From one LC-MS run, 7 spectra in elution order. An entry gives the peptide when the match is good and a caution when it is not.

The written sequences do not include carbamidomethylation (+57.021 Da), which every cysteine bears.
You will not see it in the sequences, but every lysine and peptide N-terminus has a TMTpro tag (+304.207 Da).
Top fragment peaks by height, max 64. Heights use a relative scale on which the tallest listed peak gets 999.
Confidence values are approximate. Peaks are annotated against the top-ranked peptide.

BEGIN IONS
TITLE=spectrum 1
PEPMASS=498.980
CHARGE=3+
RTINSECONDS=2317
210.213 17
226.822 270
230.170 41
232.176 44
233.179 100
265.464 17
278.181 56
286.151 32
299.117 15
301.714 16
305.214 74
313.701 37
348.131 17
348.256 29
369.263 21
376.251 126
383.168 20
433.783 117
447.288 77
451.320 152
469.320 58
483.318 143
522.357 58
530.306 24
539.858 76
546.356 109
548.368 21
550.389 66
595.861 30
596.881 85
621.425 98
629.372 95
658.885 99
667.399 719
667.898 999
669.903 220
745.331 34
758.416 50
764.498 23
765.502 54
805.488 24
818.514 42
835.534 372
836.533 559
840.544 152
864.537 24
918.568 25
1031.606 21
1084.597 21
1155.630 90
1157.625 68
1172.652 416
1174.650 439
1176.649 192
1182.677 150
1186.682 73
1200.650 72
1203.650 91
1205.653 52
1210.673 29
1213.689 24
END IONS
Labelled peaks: 530.306 (y4), 629.372 (y5 +V), 758.416 (y6 +E), 369.263 (b1 2+ +K), 433.783 (b2 2+ +E), 483.318 (b3 2+ +V), 539.858 (b4 2+ +I), 596.881 (b5 2+ +N), 286.151 (y2-NH3), 305.214 (tag ion)
Possible identities:
1) KEVINQR (confidence 0.90)
Bonds covered: 5 of 6; Precursor neutral mass: 1493.918 Da

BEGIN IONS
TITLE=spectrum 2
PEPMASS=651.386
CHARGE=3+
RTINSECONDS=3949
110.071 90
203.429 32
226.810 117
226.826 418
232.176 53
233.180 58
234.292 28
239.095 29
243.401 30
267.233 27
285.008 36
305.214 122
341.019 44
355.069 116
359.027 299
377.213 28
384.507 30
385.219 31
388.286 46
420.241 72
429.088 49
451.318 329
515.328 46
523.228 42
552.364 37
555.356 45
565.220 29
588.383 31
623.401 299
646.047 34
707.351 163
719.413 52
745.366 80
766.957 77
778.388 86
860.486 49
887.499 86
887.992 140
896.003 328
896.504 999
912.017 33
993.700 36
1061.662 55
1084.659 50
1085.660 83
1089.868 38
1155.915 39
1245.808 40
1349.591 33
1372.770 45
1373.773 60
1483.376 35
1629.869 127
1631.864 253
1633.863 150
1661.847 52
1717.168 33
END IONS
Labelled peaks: 515.328 (y4), 1061.662 (y6 +NK), 1245.808 (y8 +AL), 623.401 (y8 2+), 766.957 (y11 2+ +TAD), 420.241 (b1 +D), 707.351 (b4 +TAD), 778.388 (b5 +A), 719.413 (b8 2+ +LNK), 385.219 (y3-NH3), 305.214 (tag ion)
Possible identities:
1) DTADALNKLNLR (confidence 0.90)
Bonds covered: 5 of 11; Precursor neutral mass: 1951.136 Da

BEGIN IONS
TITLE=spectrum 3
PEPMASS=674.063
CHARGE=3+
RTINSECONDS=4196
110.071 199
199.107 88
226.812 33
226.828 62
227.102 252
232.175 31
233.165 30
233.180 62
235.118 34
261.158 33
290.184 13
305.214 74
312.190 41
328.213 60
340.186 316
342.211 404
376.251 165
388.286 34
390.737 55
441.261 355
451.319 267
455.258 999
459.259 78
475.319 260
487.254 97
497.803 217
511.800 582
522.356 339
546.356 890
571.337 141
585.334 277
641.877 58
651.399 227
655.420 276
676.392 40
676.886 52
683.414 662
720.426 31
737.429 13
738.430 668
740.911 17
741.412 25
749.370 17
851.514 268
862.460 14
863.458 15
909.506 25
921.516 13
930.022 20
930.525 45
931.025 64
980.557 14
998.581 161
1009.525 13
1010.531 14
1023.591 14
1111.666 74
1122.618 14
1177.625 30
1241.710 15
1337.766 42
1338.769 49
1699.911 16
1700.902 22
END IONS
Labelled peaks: 451.319 (y1 +K), 522.356 (y2 +A), 651.399 (y3 +E), 738.430 (y4 +S), 851.514 (y5 +L), 998.581 (y6 +F), 1111.666 (y7 +L), 1337.766 (y9 +PE), 376.251 (b1 +A), 475.319 (b2 +V), 546.356 (b3 +A), 683.414 (b4 +H), 342.211 (b4 2+), 390.737 (b5 2+ +P), 909.506 (b6 +E), 455.258 (b6 2+), 511.800 (b7 2+ +L), 585.334 (b8 2+ +F), 641.877 (b9 2+ +L), 720.426 (y4-H2O), 676.392 (b10-H2O 2+), 740.911 (b11-H2O 2+), 655.420 (a4), 199.107 (internal PE-CO), 227.102 (internal PE), 233.165 (internal LF-CO), 235.118 (internal HP), 261.158 (internal LF), 340.186 (internal PEL), 487.254 (internal PELF), 110.071 (immonium H), 305.214 (tag ion), 741.412 (b11-H2O 2+ isotope), 1338.769 (y9 isotope)
Possible identities:
1) AVAHPELFLSEAK (confidence 0.99)
Bonds covered: 12 of 12; Precursor neutral mass: 2019.167 Da

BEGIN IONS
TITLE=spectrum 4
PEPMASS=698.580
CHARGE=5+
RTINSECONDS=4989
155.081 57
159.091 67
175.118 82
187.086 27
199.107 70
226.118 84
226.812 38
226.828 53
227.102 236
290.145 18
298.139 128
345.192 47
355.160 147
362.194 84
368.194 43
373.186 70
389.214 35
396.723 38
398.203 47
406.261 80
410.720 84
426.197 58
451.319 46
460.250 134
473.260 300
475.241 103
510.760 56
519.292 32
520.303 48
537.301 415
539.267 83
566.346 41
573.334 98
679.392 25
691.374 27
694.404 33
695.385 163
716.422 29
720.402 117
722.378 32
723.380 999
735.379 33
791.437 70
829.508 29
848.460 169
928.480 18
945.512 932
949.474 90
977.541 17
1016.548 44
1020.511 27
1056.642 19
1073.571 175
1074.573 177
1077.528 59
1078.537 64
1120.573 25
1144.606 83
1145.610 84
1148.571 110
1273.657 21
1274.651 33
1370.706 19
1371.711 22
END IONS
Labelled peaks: 451.319 (y1 +K), 566.346 (y2 +D), 694.404 (y3 +Q), 520.303 (b2 +SQ), 716.422 (b4 +PV), 829.508 (b5 +L), 1056.642 (b7 +VQ), 460.250 (y5-NH3 2+), 1016.548 (y6-NH3), 1073.571 (y7-NH3), 159.091 (immonium W), 1074.573 (y7-NH3 isotope)
Possible identities:
1) SQPVLVQPGQTGAMNSTLWVGPEIQDK (confidence 0.90)
Bonds covered: 7 of 26; Precursor neutral mass: 3487.864 Da
Apparently also in the isolation window: TMWPEAGAPGAFIAVDR/3 at m/z 698.37, with 175.118 (y1), 290.145 (y2), 389.214 (y3), 537.301 (b2), 573.334 (y5), 720.402 (y6), 723.380 (b3), 791.437 (y7), 848.460 (y8), 945.512 (y9), 949.474 (b5), 1020.511 (b6), 1077.528 (b7), 1144.606 (y12), 1148.571 (b8), 1273.657 (y13), 1370.706 (y14)

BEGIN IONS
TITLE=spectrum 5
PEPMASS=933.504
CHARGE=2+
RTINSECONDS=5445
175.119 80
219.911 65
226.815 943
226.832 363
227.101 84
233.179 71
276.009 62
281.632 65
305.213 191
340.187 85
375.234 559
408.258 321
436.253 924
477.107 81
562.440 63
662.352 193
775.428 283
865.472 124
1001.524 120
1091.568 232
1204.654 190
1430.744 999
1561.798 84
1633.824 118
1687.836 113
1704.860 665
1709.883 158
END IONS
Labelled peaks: 175.119 (y1 +R), 375.234 (y3 +SL), 865.472 (y7), 1091.568 (y9 +PE), 1204.654 (y10 +L), 1430.744 (y12 +PE), 436.253 (b1 +M), 662.352 (b3 +PE), 775.428 (b4 +L), 1001.524 (b6 +PE), 408.258 (a1), 227.101 (internal PE), 340.187 (internal PEL), 305.213 (tag ion)
Possible identities:
1) MPELPELVYDSLR (confidence 0.65)
2) MPEIPELVYDSLR (confidence 0.35)
I/L variants: identical fragment masses.
Precursor neutral mass: 1864.993 Da

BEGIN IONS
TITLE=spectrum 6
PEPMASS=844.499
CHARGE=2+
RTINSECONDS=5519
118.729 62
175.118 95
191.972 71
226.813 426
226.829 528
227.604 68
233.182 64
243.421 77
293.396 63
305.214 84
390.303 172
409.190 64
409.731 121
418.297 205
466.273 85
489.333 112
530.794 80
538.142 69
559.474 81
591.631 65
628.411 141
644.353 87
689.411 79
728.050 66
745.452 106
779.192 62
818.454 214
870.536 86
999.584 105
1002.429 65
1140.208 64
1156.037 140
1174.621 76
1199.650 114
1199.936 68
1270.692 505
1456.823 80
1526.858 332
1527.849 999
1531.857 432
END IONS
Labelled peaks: 175.118 (y1 +R), 628.411 (y5), 870.536 (y7 +IE), 999.584 (y8 +E), 1199.650 (y10 +AE), 1270.692 (y11 +A), 418.297 (b1 +I), 489.333 (b2 +A), 689.411 (b4 +AE), 818.454 (b5 +E), 1174.621 (b8 +IEN), 390.303 (a1), 305.214 (tag ion)
Possible identities:
1) IAAEEIENLLLR (confidence 0.99)
Bonds covered: 7 of 11; Precursor neutral mass: 1686.983 Da

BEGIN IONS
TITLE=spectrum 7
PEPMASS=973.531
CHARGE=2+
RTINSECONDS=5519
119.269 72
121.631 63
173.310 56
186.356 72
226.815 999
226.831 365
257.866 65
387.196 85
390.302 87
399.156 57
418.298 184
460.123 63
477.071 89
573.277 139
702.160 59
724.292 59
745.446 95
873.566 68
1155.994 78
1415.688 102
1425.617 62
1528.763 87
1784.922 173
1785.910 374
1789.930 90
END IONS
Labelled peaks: 387.196 (y3 +PDR), 573.277 (y4 +W), 1415.688 (y11), 1528.763 (y12 +L), 418.298 (b1 +L), 873.566 (b5), 390.302 (a1)
Possible identities:
1) LLQTLIEEEWPDR (confidence 0.90)
Bonds covered: 5 of 12; Precursor neutral mass: 1945.047 Da

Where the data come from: Proteins were cut into peptides with trypsin. Mass spectrometer: Orbitrap Fusion Lumos.